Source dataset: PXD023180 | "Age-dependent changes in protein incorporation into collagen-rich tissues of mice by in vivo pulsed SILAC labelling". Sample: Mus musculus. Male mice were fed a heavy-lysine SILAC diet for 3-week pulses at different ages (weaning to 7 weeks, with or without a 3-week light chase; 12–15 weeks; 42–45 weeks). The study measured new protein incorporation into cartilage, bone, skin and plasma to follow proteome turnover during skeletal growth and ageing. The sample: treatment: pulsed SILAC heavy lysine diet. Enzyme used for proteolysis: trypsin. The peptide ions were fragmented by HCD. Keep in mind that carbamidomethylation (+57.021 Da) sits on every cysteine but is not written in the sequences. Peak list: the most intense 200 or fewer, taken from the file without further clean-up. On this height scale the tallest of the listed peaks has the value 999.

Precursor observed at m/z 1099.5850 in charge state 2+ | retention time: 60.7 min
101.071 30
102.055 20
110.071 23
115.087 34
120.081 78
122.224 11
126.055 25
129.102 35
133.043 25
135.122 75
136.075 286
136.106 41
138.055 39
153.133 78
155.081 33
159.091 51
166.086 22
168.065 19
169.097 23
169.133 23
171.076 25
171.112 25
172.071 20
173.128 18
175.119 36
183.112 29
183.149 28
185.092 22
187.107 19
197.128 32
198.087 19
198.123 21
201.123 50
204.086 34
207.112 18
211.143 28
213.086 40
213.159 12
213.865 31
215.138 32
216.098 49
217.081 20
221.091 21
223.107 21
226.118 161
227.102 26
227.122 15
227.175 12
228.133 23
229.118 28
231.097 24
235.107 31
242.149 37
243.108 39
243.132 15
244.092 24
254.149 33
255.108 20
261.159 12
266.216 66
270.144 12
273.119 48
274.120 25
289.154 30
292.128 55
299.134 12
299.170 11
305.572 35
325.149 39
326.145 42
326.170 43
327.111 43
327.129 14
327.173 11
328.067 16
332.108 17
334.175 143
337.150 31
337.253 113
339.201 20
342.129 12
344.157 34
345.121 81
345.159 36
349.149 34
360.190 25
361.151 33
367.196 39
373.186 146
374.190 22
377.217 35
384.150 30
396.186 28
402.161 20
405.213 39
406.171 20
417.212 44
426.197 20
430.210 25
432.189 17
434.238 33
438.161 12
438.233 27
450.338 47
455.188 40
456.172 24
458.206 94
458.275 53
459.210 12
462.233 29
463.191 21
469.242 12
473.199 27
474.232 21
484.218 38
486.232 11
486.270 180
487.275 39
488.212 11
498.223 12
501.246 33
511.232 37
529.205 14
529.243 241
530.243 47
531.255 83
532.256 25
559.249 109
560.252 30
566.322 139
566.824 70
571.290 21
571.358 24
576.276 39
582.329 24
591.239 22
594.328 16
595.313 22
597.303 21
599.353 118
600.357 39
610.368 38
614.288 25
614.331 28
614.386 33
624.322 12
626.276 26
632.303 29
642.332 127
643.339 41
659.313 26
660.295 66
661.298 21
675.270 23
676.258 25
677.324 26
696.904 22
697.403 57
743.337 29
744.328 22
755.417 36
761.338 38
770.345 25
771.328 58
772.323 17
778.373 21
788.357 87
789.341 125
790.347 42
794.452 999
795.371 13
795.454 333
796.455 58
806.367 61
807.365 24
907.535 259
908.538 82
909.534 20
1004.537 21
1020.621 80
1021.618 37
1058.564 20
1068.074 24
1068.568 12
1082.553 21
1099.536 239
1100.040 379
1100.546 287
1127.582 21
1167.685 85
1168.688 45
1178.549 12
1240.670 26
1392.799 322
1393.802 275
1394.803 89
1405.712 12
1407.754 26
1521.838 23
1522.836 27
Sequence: LGYAGNTEPQFIIPSCIAIK[Label:13C(6)]
Probability correct: 99%
Runners-up: none in contention
Mods: a heavy SILAC label on K20
Molecular formula: C94[13C]6H158N24O29S
Precursor error: +0.3 ppm
Cleavages seen: 17 of 19
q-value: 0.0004
Protein: Actin-related protein 3 (Actr3, Q99JY9)
Order taken from the database: L1-G2, P9-Q10
Fragment ions:
153.133,y1 +K[Label:13C(6)]
266.216,y2 +I
337.253,y3 +A
450.338,y4 +I
610.368,y5 +C
697.403,y6 +S
794.452,y7 +P
907.535,y8 +I
1020.621,y9 +I
1167.685,y10 +F
1392.799,y12 +PQ
696.904,y12++
1521.838,y13 +E
171.112,b2 +LG
334.175,b3 +Y
405.213,b4 +A
462.233,b5 +G
576.276,b6 +N
677.324,b7 +T
806.367,b8 +E
1178.549,b11 +PQF
135.122,y1-H2O
136.106,y1-NH3
559.249,b6-NH3
659.313,b7-H2O
660.295,b7-NH3
788.357,b8-H2O
789.341,b8-NH3
377.217,a4
434.238,a5
778.373,a8
172.071,int GN
183.149,int IP-CO
185.092,int PS
198.087,int NT-H2O
198.123,int PQ-CO
207.112,int YA-CO
211.143,int IP
213.086,int TE-H2O
216.098,int NT
221.091,int GY
226.118,int PQ
227.102,int EP
227.175,int II
231.097,int TE
235.107,int YA
243.108,int AGN
255.108,int GNT-H2O
261.159,int FI
273.119,int GNT
274.120,int CI
292.128,int GYA
327.111,int PSC-H2O
344.157,int AGNT
345.121,int PSC
345.159,int CIA
349.149,int GYAG
361.151,int SCI
373.186,int PQF
402.161,int GNTE
406.171,int YAGN
432.189,int SCIA
458.206,int IPSC
486.270,int PQFI
529.243,int PSCIA
599.353,int PQFII
101.071,imm Q
102.055,imm E
120.081,imm F
133.043,imm C(cam)
136.075,imm Y
227.122,int PQ 13C
374.190,int PQF 13C
459.210,int IPSC 13C
487.275,int PQFI 13C
530.243,int PSCIA 13C
560.252,b6-NH3 13C
600.357,int PQFII 13C
661.298,b7-NH3 13C
790.347,b8-NH3 13C
795.454,y7 13C
796.455,y7 13C2
807.365,b8 13C
908.538,y8 13C
909.534,y8 13C2
1021.618,y9 13C
1168.688,y10 13C
1393.802,y12 13C
1394.803,y12 13C2
1522.836,y13 13C